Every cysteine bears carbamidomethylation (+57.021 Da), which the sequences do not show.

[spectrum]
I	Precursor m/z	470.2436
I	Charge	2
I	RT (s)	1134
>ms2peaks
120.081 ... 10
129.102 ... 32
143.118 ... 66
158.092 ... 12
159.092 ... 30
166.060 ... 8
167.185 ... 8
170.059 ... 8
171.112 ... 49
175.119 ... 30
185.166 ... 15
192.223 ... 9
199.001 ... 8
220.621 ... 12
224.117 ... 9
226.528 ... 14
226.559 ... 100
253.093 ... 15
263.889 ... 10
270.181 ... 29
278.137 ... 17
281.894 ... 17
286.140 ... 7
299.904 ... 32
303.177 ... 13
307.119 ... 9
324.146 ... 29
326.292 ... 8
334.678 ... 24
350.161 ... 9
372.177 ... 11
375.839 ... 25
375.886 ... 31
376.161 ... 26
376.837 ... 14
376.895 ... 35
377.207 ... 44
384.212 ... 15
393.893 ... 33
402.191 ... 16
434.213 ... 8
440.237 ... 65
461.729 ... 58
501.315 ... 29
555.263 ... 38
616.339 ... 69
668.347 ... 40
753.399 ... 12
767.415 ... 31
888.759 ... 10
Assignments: 175.12 is y1 | 501.32 is y5 | 616.34 is y6 | 753.40 is y7 | 377.21 is y7²⁺ | 324.15 is b2 | 158.09 is y1-NH3 | 461.73 is p-NH3²⁺ | 270.18 is int(AVV) | 286.14 is int(DAV) | 159.09 is W immonium
Candidates:
  WHDAVVGR | 98%
Calculated mass: 938.4722 Da | Error: +0.4 ppm | Cleavages seen: 4 of 7 | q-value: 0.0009

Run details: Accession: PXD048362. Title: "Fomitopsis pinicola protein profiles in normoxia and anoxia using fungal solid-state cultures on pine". This one is from Fomitopsis pinicola. Digestion enzyme: trypsin. Acquired on Orbitrap Exploris 480.